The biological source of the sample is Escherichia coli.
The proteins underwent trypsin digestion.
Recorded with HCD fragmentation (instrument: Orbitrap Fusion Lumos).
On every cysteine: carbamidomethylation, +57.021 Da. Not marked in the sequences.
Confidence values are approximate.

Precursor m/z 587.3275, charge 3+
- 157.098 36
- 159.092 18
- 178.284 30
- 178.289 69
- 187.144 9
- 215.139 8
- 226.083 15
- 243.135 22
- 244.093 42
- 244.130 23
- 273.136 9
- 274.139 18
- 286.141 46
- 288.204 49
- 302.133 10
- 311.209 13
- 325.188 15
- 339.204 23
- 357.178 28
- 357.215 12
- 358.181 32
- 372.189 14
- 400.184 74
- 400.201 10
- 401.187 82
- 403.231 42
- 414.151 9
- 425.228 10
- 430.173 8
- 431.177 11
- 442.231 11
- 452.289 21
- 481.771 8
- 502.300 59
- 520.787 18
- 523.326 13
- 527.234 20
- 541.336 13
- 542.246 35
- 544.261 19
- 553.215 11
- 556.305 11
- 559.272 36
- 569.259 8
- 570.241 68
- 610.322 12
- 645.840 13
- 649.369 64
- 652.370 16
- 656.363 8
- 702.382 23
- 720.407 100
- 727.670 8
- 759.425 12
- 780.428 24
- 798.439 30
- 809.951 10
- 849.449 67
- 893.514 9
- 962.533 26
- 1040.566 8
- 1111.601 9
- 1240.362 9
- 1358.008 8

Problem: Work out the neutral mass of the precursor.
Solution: It is 1758.961 Da, since (m/z − 1.00728) × 3 gives that value.

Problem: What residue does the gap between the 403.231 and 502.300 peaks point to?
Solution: Between the peaks lies a gap of 99.069, matching valine (V), for which the residue mass is 99.068.

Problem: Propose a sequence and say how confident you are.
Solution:
  AATILAEQLEAFVDLR - 99%

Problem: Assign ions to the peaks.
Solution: 720.407 y6; 849.449 y7; 649.369 y5; 502.300 y4; 288.204 y2; 403.231 y3; 798.439 b8; 962.533 y8; 780.428 b8-H2O; 244.130 b3; 702.382 y12 2+; 339.204 b4-H2O; 243.135 internal-LE; 452.289 b5-H2O; 652.370 b7-H2O; 325.188 y5 2+; 541.336 b6; 523.326 b6-H2O; 645.840 y11 2+; 357.215 b4; 610.322 y10 2+; 442.231 internal-LAEQ; 425.228 y7 2+; 1111.601 b11; 187.144 internal-TI-CO; 893.514 b9-H2O; 215.139 internal-TI; 1040.566 b10; 481.771 y8 2+